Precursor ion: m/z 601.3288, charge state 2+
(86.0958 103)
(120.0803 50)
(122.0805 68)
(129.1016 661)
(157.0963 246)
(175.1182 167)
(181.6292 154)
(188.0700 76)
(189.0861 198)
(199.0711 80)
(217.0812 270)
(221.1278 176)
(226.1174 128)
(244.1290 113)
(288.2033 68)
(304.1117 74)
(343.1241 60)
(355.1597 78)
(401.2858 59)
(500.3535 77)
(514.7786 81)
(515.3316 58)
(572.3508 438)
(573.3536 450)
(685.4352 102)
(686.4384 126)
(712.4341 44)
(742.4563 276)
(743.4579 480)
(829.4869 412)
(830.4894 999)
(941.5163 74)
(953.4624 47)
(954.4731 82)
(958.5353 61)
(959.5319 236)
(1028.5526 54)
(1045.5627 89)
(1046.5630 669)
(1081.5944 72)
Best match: GVSESGLGNLIR, 99%
Calculated monoisotopic mass: 1200.6463 Da | Share of listed intensity explained: 49% | Bond coverage: 10 of 11 | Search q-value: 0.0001 | Neutral mass: 1200.643 Da | Order not fixed by the main ion series: G1-V2
Explained peaks: y(1) = 175.1182, y(2) = 288.2033, y(3) = 401.2858, y(4) = 515.3316, y(5) = 572.3508, y(6) = 685.4352, y(7) = 742.4563, y(8) = 829.4869, y(9) = 958.5353, y(10) = 1045.5627, b(2) = 157.0963, b(3) = 244.1290, y(10)-NH3^2 = 514.7786, b(3)-H2O = 226.1174, b(4)-H2O = 355.1597, a(2) = 129.1016, int SE-CO = 189.0861, int SE-H2O = 199.0711, int SE = 217.0812, int SES = 304.1117, L/I immonium = 86.0958

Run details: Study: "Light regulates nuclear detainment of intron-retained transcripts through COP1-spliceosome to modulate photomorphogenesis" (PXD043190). The biological material was derived from Arabidopsis thaliana. Sample details: genotype: DCS1 overexpression (YFP tag); treatment: immunoprecipitation bait DCS1 (YFP tag). The digest was prepared with trypsin. Data were collected with HCD fragmentation on Orbitrap Fusion.